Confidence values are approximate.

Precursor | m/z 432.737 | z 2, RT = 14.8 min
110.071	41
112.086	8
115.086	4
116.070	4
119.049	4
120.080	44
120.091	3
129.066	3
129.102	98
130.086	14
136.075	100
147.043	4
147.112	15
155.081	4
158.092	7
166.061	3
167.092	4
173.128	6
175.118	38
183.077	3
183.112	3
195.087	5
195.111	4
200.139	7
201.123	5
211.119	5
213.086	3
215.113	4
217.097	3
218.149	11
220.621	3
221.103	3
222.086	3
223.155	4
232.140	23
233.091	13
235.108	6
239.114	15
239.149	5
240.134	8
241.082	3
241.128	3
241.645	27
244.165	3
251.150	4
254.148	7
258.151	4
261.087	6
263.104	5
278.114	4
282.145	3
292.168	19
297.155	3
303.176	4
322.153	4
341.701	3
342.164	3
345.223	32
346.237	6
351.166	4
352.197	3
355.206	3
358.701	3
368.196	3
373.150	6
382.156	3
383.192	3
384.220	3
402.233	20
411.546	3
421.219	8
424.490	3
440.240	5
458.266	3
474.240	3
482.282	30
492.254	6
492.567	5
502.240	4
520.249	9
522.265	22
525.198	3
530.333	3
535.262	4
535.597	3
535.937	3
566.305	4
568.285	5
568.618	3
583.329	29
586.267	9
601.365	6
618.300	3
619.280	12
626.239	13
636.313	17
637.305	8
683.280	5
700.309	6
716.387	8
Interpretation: (pyro)-EAVTHIGR
Probability: 70%
Alternative assignments: none found
Explained peaks:
- 175.118: y1
- 232.140: y2
- 345.223: y3
- 482.282: y4
- 241.645: y4²⁺
- 583.329: y5
- 292.168: y5²⁺
- 341.701: y6²⁺
- 183.077: b2
- 282.145: b3
- 383.192: b4
- 520.249: b5
- 158.092: y1-NH3
- 215.113: y2-NH3
- 566.305: y5-NH3
- 502.240: b5-H2O
- 155.081: a2
- 254.148: a3
- 492.254: a5
- 352.197: int. THI
- 110.071: immonium H
- 112.086: immonium R-NH3

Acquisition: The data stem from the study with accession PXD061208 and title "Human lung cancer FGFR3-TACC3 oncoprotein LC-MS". The sample was prepared from Homo sapiens. Conditions of this sample: strain: A549; material: cell lysate immunoprecipitate; genotype: FGFR3 overexpression; extract: anti-FLAG immunoprecipitation. The proteins had been digested by trypsin. Instrument: Orbitrap Exploris 480 (fragmentation by HCD).